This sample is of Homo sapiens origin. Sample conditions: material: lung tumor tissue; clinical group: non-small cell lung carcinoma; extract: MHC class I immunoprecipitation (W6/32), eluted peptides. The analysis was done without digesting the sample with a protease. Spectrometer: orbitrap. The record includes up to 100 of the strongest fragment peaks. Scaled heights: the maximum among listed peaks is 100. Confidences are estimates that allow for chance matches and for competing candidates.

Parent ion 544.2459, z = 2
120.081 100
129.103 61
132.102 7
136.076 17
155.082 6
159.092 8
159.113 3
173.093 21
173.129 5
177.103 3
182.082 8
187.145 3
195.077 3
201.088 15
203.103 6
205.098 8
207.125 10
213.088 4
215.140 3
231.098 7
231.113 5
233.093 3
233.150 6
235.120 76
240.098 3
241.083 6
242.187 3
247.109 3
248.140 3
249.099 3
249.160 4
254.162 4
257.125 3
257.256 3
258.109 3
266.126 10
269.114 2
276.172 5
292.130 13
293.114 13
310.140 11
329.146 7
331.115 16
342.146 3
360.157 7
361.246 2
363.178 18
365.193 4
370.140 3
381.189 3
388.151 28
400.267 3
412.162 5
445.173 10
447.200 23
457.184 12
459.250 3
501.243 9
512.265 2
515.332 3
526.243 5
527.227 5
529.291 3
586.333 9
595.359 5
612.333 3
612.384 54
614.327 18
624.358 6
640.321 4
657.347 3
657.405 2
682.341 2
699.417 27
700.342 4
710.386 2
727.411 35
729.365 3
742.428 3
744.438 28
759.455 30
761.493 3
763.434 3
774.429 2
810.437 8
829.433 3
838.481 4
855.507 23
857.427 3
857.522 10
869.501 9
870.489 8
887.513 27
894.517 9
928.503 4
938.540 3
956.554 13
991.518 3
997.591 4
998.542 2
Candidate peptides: {"(pyro)-QEFGVPHQY": 0.99}
Mods: cyclisation to pyroglutamate on the N-terminus
Chemical formula: C51H66N12O15
Mass error: +0.2 ppm
Share of listed intensity explained: 27%
Cleavages seen: 6 of 8
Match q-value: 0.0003
Protein match: Protein O-GlcNAcase (OGA, O60502)
Taxon: Homo sapiens
Identified fragments:
- 182.08: y1 +Y
- 310.14: y2 +Q
- 447.20: y3 +H
- 700.34: y6 +GVP
- 241.08: b2 +(pyro)-QE
- 388.15: b3 +F
- 445.17: b4 +G
- 292.13: y2-H2O
- 293.11: y2-NH3
- 526.24: y4-H2O
- 527.23: y4-NH3
- 370.14: b3-H2O
- 213.09: a2
- 360.16: a3
- 363.18: int PHQ
- 120.08: immonium F
- 136.08: immonium Y
Further peaks fit a co-eluting peptide: AEQFPRQVL (2+, m/z 544.30): y1 132.10, b2 201.09, b3 329.15, y4 515.33, y5 612.38, b6 729.37, y6 759.46, b7 857.43, y7 887.51